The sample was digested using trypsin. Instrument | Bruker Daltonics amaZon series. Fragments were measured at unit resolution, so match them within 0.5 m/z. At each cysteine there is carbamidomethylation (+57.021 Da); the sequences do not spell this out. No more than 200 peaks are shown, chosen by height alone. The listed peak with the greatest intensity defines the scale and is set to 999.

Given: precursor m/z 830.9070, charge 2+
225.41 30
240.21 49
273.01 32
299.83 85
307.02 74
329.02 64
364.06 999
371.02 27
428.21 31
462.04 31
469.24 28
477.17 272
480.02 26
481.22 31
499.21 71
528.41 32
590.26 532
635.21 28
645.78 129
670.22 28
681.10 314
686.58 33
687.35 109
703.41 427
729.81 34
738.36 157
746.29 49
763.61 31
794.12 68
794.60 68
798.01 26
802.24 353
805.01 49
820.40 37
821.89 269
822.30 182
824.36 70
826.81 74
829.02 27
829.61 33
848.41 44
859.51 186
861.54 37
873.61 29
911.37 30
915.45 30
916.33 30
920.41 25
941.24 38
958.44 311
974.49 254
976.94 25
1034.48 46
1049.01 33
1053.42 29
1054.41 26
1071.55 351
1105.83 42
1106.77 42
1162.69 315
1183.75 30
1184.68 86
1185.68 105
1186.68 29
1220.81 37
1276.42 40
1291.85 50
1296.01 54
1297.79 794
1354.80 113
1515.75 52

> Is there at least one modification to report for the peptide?
Negative.

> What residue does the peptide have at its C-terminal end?
Residue: lysine (K).

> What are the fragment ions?
| m/z | ion |
|---|---|
| 299.83 | b3 |
| 307.02 | y2 |
| 364.06 | y3 |
| 371.02 | b4 |
| 477.17 | y4 |
| 481.22 | b5-H2O |
| 499.21 | b5 |
| 528.41 | a6 |
| 590.26 | y5 |
| 645.78 | y12++ |
| 670.22 | b7-NH3 |
| 681.10 | y13++ |
| 687.35 | b7 |
| 703.41 | y6 |
| 738.36 | y14++ |
| 802.24 | b8 or y7 |
| 821.89 | precursor-H2O++ |
| 859.51 | y8 |
| 958.44 | b10 |
| 974.49 | y9 |
| 1053.42 | b11-H2O |
| 1071.55 | b11 |
| 1162.69 | y11 |
| 1184.68 | b12 |
| 1297.79 | b13 |
| 1354.80 | b14 |

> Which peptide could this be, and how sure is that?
{"DALAQGMDGVILIGCK": "almost certain"}